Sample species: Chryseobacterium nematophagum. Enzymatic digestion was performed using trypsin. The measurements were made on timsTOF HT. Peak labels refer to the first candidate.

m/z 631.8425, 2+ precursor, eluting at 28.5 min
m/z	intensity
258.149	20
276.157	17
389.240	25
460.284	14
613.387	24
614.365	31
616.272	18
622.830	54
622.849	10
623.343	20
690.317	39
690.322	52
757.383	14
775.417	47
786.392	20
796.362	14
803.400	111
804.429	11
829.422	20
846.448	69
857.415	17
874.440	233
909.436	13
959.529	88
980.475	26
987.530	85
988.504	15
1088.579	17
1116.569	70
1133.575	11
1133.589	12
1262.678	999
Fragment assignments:
* 276.16 = y(2)
* 389.24 = y(3)
* 460.28 = y(4)
* 846.45 = y(8)
* 690.32 = b(6)
* 803.40 = b(7)
* 874.44 = b(8)
* 987.53 = b(9)
* 1116.57 = b(10)
* 258.15 = y(2)-H2O
* 829.42 = y(8)-NH3
* 1088.58 = y(10)-H2O
* 616.27 = b(5)-NH3
* 786.39 = b(7)-NH3
* 857.42 = b(8)-NH3
* 959.53 = a(9)
* 622.83 = parent-H2O++
* 1262.68 = parent
Peptide: RPYTDGLALEK (0.99)
Precursor error: +3.0 ppm
Explained intensity: 87%
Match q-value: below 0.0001
Precursor neutral mass: 1261.670 Da
Order not fixed by the main ion series: R1-Y3, T4-G6